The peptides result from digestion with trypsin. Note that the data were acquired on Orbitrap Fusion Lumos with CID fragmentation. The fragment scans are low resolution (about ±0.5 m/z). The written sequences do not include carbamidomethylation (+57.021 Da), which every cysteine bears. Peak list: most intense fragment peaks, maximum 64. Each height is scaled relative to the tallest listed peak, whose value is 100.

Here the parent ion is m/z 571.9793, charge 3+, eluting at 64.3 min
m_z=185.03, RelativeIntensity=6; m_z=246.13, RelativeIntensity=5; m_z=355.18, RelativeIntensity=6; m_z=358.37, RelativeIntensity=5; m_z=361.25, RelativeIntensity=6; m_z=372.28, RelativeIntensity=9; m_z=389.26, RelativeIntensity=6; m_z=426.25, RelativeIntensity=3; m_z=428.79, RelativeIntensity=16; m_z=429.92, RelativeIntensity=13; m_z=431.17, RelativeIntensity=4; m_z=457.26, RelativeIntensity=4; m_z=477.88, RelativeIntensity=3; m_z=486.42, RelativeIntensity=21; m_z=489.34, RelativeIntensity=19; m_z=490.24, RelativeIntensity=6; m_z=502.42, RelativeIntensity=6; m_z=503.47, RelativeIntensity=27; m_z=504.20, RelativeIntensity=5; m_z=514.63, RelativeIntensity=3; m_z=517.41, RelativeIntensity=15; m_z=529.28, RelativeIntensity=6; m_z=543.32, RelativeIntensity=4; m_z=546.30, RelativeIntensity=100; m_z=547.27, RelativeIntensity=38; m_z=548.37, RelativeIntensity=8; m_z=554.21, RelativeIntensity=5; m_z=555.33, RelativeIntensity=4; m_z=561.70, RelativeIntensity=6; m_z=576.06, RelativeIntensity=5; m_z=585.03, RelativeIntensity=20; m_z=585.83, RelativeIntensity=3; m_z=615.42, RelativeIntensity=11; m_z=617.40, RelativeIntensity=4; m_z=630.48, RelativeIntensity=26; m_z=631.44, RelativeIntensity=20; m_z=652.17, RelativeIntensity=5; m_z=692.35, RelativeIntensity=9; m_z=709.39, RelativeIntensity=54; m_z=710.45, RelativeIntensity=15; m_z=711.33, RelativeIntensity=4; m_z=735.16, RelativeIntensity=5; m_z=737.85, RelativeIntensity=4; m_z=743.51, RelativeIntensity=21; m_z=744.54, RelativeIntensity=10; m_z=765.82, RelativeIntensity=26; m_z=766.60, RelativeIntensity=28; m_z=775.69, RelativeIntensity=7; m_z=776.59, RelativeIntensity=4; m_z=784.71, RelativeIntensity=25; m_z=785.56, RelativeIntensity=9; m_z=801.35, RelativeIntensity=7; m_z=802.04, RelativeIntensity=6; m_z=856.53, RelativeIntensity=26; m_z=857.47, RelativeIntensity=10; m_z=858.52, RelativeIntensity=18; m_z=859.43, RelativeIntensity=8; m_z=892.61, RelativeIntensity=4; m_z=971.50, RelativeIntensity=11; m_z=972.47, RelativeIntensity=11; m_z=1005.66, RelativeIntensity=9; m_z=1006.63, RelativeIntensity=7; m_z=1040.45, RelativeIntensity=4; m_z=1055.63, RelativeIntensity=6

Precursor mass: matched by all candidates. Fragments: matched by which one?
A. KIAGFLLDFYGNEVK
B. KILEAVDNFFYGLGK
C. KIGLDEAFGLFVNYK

KIAGFLLDFYGNEVK, option A.

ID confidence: very high
Assignments: 546.30 [y5] | 709.39 [y6] | 547.27 [y5 iso1] | 503.47 [b9 2+] | 856.53 [y7] | 630.48 [b6] | 784.71 [b14 2+ or y14-H2O 2+] | 486.42 [y8 2+] | 743.51 [b7] | 585.03 [b10 2+] | 489.34 [y4] | 858.52 [b8] | 428.79 [y7 2+] | 517.41 [b5] | 710.45 [y6 iso1] | 971.50 [y8] | 744.54 [b7 iso1] | 857.47 [y7 iso1] | 372.28 [b7 2+] | 692.35 [y6-NH3 or y12-H2O 2+] | 1005.66 [b9] | 859.43 [b8 iso1] | 1006.63 [b9 iso1] | 490.24 [y4 iso1] | 529.28 [y5-NH3] | 246.13 [y2] | 735.16 [b13 2+]